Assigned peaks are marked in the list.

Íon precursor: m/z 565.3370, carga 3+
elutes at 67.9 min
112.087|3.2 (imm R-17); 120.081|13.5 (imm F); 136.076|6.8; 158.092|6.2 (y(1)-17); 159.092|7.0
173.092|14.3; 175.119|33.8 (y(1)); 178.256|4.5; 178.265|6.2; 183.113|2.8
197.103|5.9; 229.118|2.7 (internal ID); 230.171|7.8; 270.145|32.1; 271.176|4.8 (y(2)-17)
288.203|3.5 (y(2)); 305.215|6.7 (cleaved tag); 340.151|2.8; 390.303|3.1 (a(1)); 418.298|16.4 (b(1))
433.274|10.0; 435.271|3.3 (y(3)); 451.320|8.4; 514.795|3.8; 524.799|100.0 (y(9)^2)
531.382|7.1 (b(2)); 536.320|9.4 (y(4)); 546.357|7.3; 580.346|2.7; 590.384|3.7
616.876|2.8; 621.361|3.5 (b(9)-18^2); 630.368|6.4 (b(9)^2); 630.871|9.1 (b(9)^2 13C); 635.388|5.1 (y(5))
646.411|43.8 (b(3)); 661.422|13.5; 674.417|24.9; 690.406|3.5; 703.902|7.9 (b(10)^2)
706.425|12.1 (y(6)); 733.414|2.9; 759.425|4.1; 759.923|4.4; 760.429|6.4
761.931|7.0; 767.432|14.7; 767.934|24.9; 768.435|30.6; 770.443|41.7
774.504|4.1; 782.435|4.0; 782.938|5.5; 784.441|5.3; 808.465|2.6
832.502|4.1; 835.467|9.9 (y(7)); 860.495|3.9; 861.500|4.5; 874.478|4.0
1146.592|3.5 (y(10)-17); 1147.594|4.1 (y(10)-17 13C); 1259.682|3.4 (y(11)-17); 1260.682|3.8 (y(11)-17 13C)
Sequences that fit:
* (tmtpro)-LIDGREAVTFLR (0.99)
Modified residues: a TMTpro tag on the N-terminus; Molecular formula: C70[13C]7H129N19[15N]2O21; Monoisotopic mass: 1692.9847 Da; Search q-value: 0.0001; Protein match: Dihydrolipoyllysine-residue succinyltransferase component of 2-oxoglutarate dehydrogenase complex, mitochondrial (Dlst, Q9D2G2); Taxon: Mus musculus; Neutral mass: 1692.989 Da

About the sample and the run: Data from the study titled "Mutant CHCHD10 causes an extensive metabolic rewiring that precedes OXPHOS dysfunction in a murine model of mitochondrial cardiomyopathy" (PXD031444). Source species: Mus musculus. Recorded for this sample: material: heart. Proteolytic enzyme: trypsin. Acquisition: HCD on Orbitrap Fusion Lumos.